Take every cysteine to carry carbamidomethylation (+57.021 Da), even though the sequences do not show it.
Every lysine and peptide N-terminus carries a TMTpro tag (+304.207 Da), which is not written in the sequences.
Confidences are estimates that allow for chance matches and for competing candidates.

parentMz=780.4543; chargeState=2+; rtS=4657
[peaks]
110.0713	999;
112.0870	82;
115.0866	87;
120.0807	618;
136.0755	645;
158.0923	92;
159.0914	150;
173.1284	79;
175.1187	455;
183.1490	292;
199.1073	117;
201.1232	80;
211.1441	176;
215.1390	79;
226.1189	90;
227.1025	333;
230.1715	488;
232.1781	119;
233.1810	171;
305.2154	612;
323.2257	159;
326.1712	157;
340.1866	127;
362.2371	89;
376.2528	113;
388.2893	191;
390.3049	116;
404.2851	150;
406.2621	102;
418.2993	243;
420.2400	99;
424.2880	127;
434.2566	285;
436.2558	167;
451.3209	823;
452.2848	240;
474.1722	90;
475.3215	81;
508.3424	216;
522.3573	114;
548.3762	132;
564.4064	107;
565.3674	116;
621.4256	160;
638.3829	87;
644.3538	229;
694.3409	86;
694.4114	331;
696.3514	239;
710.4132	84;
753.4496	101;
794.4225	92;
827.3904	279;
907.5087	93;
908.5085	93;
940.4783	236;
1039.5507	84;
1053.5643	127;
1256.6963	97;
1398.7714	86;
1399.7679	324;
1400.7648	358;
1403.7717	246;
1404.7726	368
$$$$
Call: MMGLGLMAK
Confidence: highly likely
Other candidates: none in contention
Modified residues: only the fixed ones | Molecular formula: C56[13C]14H124N12[15N]4O16S3 | Calculated monoisotopic mass: 1558.8894 Da | Intensity explained: 15% | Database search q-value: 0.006 | Neutral mass: 1558.894 Da
Marked peaks:
ion	m/z
whole tag	305.2154
b1	436.2558
y1	451.3209
y2	522.3573
b5	794.4225
b6	907.5087
b6 M+1	908.5085

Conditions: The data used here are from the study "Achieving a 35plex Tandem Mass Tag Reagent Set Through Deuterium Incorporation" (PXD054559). The specimen is from Homo sapiens. Experimental condition: material: cells. Digestion protease: trypsin. Fragmentation was carried out by HCD.